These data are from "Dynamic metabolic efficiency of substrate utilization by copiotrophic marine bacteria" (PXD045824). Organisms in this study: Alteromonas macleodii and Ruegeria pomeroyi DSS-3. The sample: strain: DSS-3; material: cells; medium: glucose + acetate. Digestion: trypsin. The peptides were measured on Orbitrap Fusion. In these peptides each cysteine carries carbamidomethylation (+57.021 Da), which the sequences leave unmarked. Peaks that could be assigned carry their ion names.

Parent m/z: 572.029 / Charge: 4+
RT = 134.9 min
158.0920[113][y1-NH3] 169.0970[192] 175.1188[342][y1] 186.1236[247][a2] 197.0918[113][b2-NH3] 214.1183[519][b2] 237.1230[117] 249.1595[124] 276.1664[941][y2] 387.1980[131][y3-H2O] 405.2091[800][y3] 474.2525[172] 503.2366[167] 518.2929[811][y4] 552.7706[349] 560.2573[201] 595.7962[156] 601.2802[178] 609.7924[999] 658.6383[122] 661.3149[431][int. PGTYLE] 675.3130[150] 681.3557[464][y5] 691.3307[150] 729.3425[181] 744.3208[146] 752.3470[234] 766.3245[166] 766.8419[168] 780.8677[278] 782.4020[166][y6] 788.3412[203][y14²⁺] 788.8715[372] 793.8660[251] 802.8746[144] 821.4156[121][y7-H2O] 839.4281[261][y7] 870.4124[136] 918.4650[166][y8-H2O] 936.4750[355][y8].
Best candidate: VNVGNIIGAVENMPGTYLETR with a calcium ion in place of two protons (+37.947 Da); the site is not settled (probable)
Species: Ruegeria pomeroyi
Precursor neutral mass: 2284.087 Da